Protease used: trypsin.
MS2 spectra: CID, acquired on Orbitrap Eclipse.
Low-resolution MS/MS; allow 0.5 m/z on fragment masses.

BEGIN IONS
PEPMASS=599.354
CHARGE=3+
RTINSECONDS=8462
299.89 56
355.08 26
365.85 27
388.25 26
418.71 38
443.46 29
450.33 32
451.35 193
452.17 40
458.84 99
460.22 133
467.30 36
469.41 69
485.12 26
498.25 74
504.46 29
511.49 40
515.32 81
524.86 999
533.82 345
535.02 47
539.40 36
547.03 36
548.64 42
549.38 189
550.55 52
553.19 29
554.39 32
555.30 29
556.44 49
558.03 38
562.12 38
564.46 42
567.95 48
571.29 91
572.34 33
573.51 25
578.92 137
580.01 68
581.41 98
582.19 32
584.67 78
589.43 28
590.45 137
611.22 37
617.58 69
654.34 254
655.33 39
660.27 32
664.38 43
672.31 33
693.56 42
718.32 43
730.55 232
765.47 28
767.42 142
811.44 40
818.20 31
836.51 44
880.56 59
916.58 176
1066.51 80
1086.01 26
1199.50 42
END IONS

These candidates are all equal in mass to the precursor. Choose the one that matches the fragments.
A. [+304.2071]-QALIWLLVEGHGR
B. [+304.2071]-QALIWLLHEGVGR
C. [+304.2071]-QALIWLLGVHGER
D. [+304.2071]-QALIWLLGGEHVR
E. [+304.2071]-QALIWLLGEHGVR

C, namely [+304.2071]-QALIWLLGVHGER. Matched b and y ions: 12 for A, 12 for B, 14 for C, 12 for D and 12 for E.

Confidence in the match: 99%
Fragment assignments: 458.84 -> b5²⁺, 498.25 -> y4, 504.46 -> b2, 515.32 -> b6²⁺, 524.86 -> y9-H2O²⁺, 533.82 -> y9²⁺, 581.41 -> y10-H2O²⁺, 589.43 -> a3, 590.45 -> y10²⁺, 654.34 -> y6, 655.33 -> y6 iso1, 730.55 -> b4, 767.42 -> y7, 880.56 -> y8, 916.58 -> b5, 1066.51 -> y9